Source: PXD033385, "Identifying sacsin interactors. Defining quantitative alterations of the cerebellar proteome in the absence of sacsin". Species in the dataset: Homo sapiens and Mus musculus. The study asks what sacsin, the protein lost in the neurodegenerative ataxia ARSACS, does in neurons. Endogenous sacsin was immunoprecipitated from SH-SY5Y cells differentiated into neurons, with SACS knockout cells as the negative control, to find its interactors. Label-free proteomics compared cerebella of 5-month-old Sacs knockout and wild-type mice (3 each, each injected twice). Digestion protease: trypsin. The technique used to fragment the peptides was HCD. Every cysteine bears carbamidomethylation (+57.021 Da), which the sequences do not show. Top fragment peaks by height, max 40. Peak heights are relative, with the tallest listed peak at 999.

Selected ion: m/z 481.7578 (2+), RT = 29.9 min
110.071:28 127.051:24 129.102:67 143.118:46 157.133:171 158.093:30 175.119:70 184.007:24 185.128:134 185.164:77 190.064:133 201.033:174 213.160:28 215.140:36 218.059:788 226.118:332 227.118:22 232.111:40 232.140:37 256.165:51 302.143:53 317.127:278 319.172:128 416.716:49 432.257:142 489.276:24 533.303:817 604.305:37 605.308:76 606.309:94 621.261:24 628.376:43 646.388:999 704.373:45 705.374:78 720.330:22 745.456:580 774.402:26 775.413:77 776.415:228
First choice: GCVITISGR
Probability: 99%
Elemental formula: C39H71N13O13S; Backbone bonds with an ion: 7 of 8; Order not fixed by the main ion series: G1-C2
Identified fragments: 158.09 (y1-NH3); 175.12 (y1); 185.16 (int. VI-CO); 190.06 (a2); 213.16 (int. VI); 215.14 (int. IT); 218.06 (b2); 232.14 (y2); 302.14 (y3-NH3); 317.13 (b3); 319.17 (y3); 432.26 (y4); 533.30 (y5); 628.38 (y6-H2O); 646.39 (y6); 745.46 (y7)